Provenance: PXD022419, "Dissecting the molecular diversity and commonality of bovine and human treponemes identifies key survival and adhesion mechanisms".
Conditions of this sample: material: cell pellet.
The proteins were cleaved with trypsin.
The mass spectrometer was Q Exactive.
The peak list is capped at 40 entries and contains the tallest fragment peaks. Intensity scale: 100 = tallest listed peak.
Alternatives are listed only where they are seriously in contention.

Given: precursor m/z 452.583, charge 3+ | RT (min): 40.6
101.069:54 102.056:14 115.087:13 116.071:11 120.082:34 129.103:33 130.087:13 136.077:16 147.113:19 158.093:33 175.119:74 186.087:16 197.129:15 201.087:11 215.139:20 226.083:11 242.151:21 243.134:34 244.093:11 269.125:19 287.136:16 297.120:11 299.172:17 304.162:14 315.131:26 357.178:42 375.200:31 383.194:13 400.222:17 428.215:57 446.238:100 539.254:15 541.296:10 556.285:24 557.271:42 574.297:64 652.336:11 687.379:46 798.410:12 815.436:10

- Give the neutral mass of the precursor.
  A neutral mass of 1354.727 Da follows from (m/z − 1.00728) × 3.

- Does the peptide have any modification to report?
  No, none.

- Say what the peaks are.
  y1 175.119 | y2 304.162 | y3 375.200 | y4 446.238 | y5 574.297 | y6 687.379 | y7 815.436 | b2 243.134 | b3 357.178 | b4 428.215 | b5 541.296 | y1-NH3 158.093 | y2-NH3 287.136 | y5-H2O 556.285 | y5-NH3 557.271 | y7-NH3 798.410 | b6-NH3 652.336 | a2 215.139 | a4 400.222 | internal-NA 186.087 | internal-AE 201.087 | internal-EN-H2O 226.083 | internal-LQ 242.151 | internal-EN 244.093 | internal-ENA-H2O 297.120 | internal-NAL 299.172 | internal-ENA 315.131 | imm E 102.056

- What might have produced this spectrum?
  - IENALQLQAAER, 99%

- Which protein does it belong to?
  Ion-translocating oxidoreductase complex subunit E (rnfE, A0A0B7GRE1, Treponema phagedenis), residues 204 to 215.

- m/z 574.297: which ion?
  Ion: y5. m/z: 574.297. Corresponds to the last 5 residues (QAAER), charge 1+.

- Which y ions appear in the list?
  y1, y2, y3, y4, y5, y6 and y7.

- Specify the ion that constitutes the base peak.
  m/z 446.238: y4, the last 4 residues (AAER), charge 1+.